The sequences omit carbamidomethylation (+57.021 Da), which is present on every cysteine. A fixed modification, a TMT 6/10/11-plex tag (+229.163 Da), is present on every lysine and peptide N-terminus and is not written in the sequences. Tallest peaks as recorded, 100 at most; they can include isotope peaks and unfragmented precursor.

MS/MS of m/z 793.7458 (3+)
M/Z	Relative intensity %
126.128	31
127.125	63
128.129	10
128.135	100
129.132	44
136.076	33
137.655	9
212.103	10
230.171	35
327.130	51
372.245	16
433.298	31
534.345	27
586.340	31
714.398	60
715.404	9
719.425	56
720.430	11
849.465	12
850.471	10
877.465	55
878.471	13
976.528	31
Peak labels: 126.128 = reporter ion | 127.125 = reporter ion | 128.129 = reporter ion | 128.135 = reporter ion | 129.132 = reporter ion | 136.076 = immonium Y | 212.103 = PN internal | 230.171 = whole tag | 327.130 = PND internal | 372.245 = b2 | 433.298 = y2 | 534.345 = y3 | 586.340 = b4 | 714.398 = b6 | 715.404 = b6 isotope | 719.425 = y5 | 720.430 = y5 isotope | 849.465 = a7 | 850.471 = a7 isotope | 877.465 = b7 | 878.471 = b7 isotope | 976.528 = b8
Potential peptides:
- AAVDAGYVPNDMQVGQTGK: 0.90
Modifications: only the fixed ones
Chemical formula: C97[13C]8H169N25[15N]2O33S
Theoretical neutral mass: 2378.2306 Da
Precursor mass error: -6.3 ppm
Share of listed intensity explained: 99%
Backbone bonds with an ion: 8 of 18
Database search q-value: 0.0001
Source protein: Electron transfer flavoprotein subunit alpha (etfa, Q7ZUS9)
Protein's organism: Danio rerio
Measured neutral mass: 2378.216 Da

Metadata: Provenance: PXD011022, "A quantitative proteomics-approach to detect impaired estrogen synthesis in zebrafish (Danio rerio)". In terms of species, the sample is from Danio rerio. Conditions of this sample: material: liver; time: 21 days exposure. For digestion, trypsin was used. For these measurements the instrument was Q Exactive.